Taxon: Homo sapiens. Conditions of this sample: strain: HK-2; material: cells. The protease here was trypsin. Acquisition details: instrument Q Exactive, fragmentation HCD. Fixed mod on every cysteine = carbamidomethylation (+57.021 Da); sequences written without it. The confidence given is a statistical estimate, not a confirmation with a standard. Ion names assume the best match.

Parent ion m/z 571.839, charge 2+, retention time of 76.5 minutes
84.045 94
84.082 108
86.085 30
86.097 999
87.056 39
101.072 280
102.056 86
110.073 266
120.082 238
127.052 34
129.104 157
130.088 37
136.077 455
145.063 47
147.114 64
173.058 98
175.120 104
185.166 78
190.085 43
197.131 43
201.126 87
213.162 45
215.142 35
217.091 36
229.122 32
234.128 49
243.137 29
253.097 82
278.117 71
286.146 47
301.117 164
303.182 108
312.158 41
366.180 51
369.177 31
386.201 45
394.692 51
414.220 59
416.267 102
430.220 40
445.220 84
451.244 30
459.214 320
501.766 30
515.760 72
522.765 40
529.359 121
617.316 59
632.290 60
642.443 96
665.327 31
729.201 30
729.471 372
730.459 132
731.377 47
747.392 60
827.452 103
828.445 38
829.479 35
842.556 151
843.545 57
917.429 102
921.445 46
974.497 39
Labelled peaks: 84.05 = imm(Q-NH3), 86.10 = imm(L/I), 101.07 = imm(Q), 145.06 = a2, 173.06 = b2, 175.12 = y1, 301.12 = b3, 303.18 = y3, 416.27 = y4, 642.44 = y6, 729.47 = y7, 842.56 = y8
Ranked matches:
1. GDQLSLLLGAR (99%)
Formula: C49H87N15O16
Calculated monoisotopic mass: 1141.6455 Da
Peptide ends: one end was not made by the enzyme
Order not shown by the fragments: G1-D2, G9-A10